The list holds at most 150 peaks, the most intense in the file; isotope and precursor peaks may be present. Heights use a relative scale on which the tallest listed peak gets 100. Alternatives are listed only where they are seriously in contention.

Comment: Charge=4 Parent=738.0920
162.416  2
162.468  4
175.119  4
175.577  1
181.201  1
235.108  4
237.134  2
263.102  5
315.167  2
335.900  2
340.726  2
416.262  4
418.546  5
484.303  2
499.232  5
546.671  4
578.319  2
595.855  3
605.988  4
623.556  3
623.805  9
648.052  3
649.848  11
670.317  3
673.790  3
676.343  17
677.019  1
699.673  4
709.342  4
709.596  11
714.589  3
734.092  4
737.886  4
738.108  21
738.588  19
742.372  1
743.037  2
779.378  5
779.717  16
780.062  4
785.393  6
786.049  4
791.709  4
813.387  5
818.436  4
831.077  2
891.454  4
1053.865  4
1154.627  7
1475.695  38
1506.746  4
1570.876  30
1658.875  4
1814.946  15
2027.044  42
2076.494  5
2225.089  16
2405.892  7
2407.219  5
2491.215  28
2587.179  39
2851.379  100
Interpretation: DFVHQES[+79.9663]PDEDFIRPIRQEDLQR (0.90)
Explained intensity: 26%
Bond coverage: 8 of 22
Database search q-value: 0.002
Source protein: Outer mitochondrial transmembrane helix translocase (LOC113056228, A0A6P6L230)
Location: 317-339
Observed mass: 2948.339 Da
Order taken from the database: D1-F2, V3-H4, Q5-S7, P8-D9, E10-D11, F12-R14, P15-D20, L21-Q22
Ion assignments: 175.119 (y1) | 416.262 (y3) | 1154.627 (y9) | 1570.876 (y12) | 1814.946 (y14) | 2027.044 (y16) | 676.343 (y16(3+)) | 263.102 (b2) | 499.232 (b4) | 2225.089 (y18-H3PO4) | 235.108 (a2)

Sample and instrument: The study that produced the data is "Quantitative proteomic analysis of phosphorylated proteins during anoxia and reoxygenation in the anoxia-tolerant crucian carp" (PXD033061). In terms of species, the sample is from Carassius carassius. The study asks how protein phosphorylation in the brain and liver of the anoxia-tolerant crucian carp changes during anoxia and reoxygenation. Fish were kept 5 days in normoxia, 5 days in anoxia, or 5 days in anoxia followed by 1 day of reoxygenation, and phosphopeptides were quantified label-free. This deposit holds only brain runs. Brain tissue lysed, acetone-precipitated, reduced, alkylated and trypsin-digested; phosphopeptides enriched on TiO2; nano-LC C18 50 cm, 180 min gradient; Q Exactive data-dependent top-10 HCD, label-free quantitation. Digested with trypsin. What were the spectra measured on? Q Exactive.